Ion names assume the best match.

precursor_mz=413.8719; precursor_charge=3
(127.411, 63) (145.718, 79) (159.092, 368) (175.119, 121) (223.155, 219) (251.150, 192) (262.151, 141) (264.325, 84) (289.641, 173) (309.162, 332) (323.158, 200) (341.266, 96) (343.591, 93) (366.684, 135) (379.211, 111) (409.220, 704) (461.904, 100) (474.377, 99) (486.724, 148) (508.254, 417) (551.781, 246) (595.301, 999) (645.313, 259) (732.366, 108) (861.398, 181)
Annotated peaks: {"y1": 175.119, "y2": 262.151, "y3": 409.220, "y4": 595.301, "y5": 732.366, "y5 2+": 366.684, "y6": 861.398, "y8 2+": 551.781, "b2": 251.150, "b3": 379.211, "b4": 508.254, "b5": 645.313, "b5 2+": 323.158, "y4-NH3 2+": 289.641, "y7-NH3 2+": 486.724, "a2": 223.155, "imm(W)": 159.092}
Proposed sequence: HLQEHWFSR [99%]
Mods: none
Monoisotopic mass: 1238.5945 Da
Error: -0.5 ppm
Bonds covered: 8 of 8
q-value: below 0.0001
Protein match: Acyl-CoA dehydrogenase (mmgC5, A0A0D8FRJ7)
Residues: 104-112
Species: Ferrimicrobium acidiphilum

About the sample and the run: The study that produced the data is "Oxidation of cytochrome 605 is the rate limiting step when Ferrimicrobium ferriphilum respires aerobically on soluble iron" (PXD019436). Derived from Ferrimicrobium acidiphilum DSM 19497. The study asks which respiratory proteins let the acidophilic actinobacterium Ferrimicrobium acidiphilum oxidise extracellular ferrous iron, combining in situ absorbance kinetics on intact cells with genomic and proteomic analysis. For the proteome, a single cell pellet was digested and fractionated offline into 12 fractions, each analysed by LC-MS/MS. Conditions of this sample: strain: DSM 19497; material: cells. Enzymatic digestion was performed using trypsin. The mass spectrometer used was Orbitrap Fusion, with HCD as the fragmentation method.